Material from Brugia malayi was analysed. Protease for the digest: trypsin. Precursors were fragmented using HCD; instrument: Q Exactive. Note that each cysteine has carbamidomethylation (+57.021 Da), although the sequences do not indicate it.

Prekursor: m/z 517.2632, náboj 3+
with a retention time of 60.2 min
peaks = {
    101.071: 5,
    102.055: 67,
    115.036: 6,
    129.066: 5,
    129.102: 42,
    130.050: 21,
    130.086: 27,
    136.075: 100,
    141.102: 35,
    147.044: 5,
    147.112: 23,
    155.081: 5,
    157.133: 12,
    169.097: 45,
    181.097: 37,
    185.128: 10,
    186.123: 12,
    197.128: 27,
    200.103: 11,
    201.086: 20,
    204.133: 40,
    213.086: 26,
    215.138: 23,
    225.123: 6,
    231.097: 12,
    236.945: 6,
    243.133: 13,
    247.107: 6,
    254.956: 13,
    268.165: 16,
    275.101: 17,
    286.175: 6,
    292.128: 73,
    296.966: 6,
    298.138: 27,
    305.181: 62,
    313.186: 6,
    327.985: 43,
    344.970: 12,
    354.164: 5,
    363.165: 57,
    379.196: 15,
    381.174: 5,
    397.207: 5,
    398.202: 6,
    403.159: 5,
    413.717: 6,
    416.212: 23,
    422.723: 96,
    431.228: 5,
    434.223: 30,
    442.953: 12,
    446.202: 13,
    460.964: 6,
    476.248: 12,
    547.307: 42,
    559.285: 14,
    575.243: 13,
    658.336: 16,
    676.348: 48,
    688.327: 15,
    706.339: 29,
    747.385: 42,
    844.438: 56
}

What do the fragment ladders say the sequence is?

The neutral mass is 1548.768 Da for the 3+ precursor at m/z 517.2632.

Start at 19.018 (water plus a proton) and follow the y series from the C-terminus:
y1 147.112: +128.094 = K
y2 204.133: +57.021 = G
y3 305.181: +101.048 = T
y4 434.223: +129.042 = E
y5 547.307: +113.084 = L/I
y6 676.348: +129.041 = E
y7 747.385: +71.037 = A
y8 844.438: +97.053 = P
Last y ion to whole peptide (MH+): 705.34 = a stretch of undetermined residues

b series (read from the N-terminus; start 1.007, a proton):
b2 292.128: +291.121 = possibly Q + Y (order not shown)
b3 363.165: +71.037 = A
b4 476.248: +113.083 = L/I
b6 706.339: +230.091 = possibly E + T, or M + V (order not shown)

These singly charged ions give only part of the sequence: (291.121 Da)AL(230.091 Da)PAELETGK. L stands for leucine or isoleucine, which have the same mass.

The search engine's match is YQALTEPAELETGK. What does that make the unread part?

291.121 = YQ (calculated 291.122)
230.091 = TE (calculated 230.090)
The peptide's calculated mass is 1548.767 Da.

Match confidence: 0.99
Explained peaks:
ion	m/z
y1	147.112
y2	204.133
y3	305.181
y4	434.223
y5	547.307
y6	676.348
y7	747.385
y8	844.438
y8^2+	422.723
b2	292.128
b3	363.165
b4	476.248
b6	706.339
y1-H2O	129.102
y1-NH3	130.086
y2-H2O	186.123
y4-H2O	416.212
y6-H2O	658.336
y8-H2O^2+	413.717
b2-NH3	275.101
b5-H2O	559.285
b6-H2O	688.327
internal PA-CO	141.102
internal AL-CO	157.133
internal PA	169.097
internal AL	185.128
internal LT-H2O	197.128
internal QA	200.103
internal AE	201.086
internal TE-H2O	213.086
internal LT	215.138
internal EL-H2O	225.123
internal TE	231.097
internal EL	243.133
internal ALT-H2O	268.165
internal ALT	286.175
internal EPA	298.138
internal QAL	313.186
immonium Q	101.071
immonium E	102.055
immonium Y	136.075